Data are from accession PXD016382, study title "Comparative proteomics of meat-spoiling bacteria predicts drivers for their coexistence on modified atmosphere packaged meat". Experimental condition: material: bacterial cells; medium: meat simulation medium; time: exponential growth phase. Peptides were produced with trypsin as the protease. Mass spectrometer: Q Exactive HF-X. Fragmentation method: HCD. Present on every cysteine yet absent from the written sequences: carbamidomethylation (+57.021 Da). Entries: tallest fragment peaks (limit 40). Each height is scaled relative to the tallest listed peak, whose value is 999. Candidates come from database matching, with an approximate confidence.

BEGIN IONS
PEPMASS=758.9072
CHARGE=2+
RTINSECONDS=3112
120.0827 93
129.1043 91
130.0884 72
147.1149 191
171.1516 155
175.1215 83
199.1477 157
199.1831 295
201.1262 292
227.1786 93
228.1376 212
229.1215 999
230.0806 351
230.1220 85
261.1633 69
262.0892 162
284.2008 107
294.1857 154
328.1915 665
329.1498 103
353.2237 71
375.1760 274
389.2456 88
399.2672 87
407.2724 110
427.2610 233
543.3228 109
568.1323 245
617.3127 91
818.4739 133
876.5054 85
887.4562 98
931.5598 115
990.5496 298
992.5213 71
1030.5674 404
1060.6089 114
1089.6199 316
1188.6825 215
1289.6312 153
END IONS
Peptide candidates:
#1 DNVQELTAEVTAVK - 0.90
Modifications: none
Theoretical neutral mass: 1515.7781 Da
Bond coverage: 6 of 13
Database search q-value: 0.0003
Protein's organism: Brochothrix thermosphacta
Observed mass: 1515.800 Da
Order not shown by the fragments: D1-N2, T7-V13
Labelled peaks: 129.1043: y1-H2O | 130.0884: y1-NH3 | 147.1149: y1 | 230.0806: b2 | 329.1498: b3 | 818.4739: y8 | 931.5598: y9 | 1060.6089: y10
Apparently also in the isolation window: IIGMDVTDQPALDK [z=2] - 227.1786: b2 | 284.2008: b3 | 543.3228: y5 | 887.4562: y8 | 1289.6312: y12